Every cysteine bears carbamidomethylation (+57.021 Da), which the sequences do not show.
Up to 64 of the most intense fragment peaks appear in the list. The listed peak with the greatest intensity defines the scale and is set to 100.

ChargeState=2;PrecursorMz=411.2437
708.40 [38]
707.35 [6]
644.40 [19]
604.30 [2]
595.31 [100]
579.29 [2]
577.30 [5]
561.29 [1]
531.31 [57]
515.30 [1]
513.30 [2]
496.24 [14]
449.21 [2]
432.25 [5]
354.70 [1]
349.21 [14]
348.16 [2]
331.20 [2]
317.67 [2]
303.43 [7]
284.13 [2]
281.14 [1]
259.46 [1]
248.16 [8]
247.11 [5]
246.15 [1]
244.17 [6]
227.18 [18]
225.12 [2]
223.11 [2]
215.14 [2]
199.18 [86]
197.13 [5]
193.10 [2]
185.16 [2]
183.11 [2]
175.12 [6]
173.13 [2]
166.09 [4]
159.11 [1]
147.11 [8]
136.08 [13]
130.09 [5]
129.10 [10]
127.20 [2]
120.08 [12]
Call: IIVM[Oxidation]TTK
Posterior probability: 0.99
Close rivals: none
Mods: oxidation on M4
Monoisotopic mass: 820.4728 Da
Error: +0.0 ppm
Cleavages seen: 6 of 6
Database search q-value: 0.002
From protein: protein-tyrosine-phosphatase (PTPN11, A0A2B4SC62)
Location: 337-343
Protein's organism: Stylophora pistillata
Measured neutral mass: 820.473 Da
Annotated peaks: y1-18 = 129.10 | y1-17 = 130.09 | y1 = 147.11 | a2 = 199.18 | b2 = 227.18 | internal VM[Oxidation] = 247.11 | y2 = 248.16 | y3-18 = 331.20 | internal VM[Oxidation]T = 348.16 | y3 = 349.21 | y6(2+) = 354.70 | y4-64 = 432.25 | internal VM[Oxidation]TT = 449.21 | y4 = 496.24 | y5-64 = 531.31 | y5-18 = 577.30 | y5 = 595.31 | y6-64 = 644.40 | y6 = 708.40

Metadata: The analysed material came from Stylophora pistillata. Sample details: material: whole body tissue; treatment: seawater pCO2 ~480 ppm (control); time: 62 days; medium: seawater at 28 C; method: Q Exactive HF, label-free. Proteins were cut into peptides with trypsin. Fragmentation = HCD.